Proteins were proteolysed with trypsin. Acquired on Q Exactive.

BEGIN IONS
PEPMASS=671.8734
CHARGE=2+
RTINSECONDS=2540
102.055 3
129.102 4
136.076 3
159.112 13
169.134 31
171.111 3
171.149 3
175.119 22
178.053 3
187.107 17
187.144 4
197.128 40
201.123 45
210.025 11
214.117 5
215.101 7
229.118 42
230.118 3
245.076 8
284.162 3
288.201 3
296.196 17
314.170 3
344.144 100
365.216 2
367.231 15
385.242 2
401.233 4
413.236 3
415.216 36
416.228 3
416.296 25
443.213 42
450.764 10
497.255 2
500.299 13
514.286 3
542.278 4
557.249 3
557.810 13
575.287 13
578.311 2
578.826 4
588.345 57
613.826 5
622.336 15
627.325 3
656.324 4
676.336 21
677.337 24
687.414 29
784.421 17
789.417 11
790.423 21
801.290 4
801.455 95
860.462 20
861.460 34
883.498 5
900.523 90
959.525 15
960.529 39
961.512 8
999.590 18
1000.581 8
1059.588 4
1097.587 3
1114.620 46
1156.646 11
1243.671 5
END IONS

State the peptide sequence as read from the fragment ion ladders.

At charge 2+, a precursor m/z of 671.8734 gives a neutral mass of 1341.732 Da.

For the y series, read from the C-terminus and start from water plus a proton (19.018):
y1 175.119: +156.101 = R
y2 288.201: +113.082 = L/I
y3 416.296: +128.095 = K
y5 588.345: +172.049 = a gap (could be D + G, in either order)
y6 687.414: +99.069 = V
y7 801.455: +114.041 = N
y8 900.523: +99.068 = V
y9 999.590: +99.067 = V
y10 1114.620: +115.030 = D
y11 1243.671: +129.051 = E
What is left from the last y ion to MH+: 99.07 = V

b-ion ladder, read starting at the N-terminus, from a single proton (1.007):
b2 229.118: +228.111 = a gap (could be D + L/I, or E + V, or M + P, in either order)
b3 344.144: +115.026 = D
b4 443.213: +99.069 = V
b5 542.278: +99.065 = V
b6 656.324: +114.046 = N

Combined: VEDVVNV(172.049 Da)KLR. These steps give only the mass of each gap. L stands for leucine or isoleucine, which have the same mass.

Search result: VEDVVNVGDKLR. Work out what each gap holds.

Gap 172.049 -> GD (172.048)
The whole peptide comes to 1341.725 Da, against 1341.732 measured.

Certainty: 99%
Identified fragments:
- y1, 175.119
- y2, 288.201
- y3, 416.296
- y5, 588.345
- y6, 687.414
- y7, 801.455
- y7++, 401.233
- y8, 900.523
- y8++, 450.764
- y9, 999.590
- y9++, 500.299
- y10, 1114.620
- y10++, 557.810
- y11, 1243.671
- y11++, 622.336
- b2, 229.118
- b3, 344.144
- b4, 443.213
- b5, 542.278
- b6, 656.324
- y7-NH3, 784.421
- y8-NH3, 883.498
- y10-NH3, 1097.587
- y11-NH3++, 613.826
- a2, 201.123
- a4, 415.216
- a5, 514.286
- DV-CO internal, 187.107
- VN internal, 214.117
- DV internal, 215.101
- ED internal, 245.076
- DVV internal, 314.170
- imm E, 102.055